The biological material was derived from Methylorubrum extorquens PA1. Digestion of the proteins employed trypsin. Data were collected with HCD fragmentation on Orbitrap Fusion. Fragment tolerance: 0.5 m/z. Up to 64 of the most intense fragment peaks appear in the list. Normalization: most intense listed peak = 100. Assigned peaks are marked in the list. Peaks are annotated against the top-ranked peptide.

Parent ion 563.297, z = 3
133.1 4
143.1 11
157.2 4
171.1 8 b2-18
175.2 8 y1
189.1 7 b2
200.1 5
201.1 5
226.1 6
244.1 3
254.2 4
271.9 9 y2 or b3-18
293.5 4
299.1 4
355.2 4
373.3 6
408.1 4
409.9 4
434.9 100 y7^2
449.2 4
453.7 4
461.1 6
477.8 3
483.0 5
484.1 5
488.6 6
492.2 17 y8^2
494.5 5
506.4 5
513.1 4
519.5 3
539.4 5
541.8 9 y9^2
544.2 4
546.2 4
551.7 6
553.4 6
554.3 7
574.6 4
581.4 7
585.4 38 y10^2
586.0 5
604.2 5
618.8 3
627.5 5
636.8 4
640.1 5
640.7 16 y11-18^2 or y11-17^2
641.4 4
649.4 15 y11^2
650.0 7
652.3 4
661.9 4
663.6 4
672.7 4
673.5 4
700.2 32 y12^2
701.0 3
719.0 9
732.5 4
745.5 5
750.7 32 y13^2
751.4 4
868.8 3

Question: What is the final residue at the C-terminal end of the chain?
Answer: Arginine, R.

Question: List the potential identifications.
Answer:
- STTTQSVDPVFRPPR (0.99)

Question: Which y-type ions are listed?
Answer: y1, y7, y8, y9, y10, y11, y12 and y13.

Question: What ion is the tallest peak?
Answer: The identity of the m/z 434.9 peak is y7^2: the last 7 residues (PVFRPPR), charge 2+.

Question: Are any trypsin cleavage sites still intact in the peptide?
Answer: None present.

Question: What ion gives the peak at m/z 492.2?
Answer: At m/z 492.2 the ion is y8^2, which denotes the last 8 residues (DPVFRPPR), charge 2+.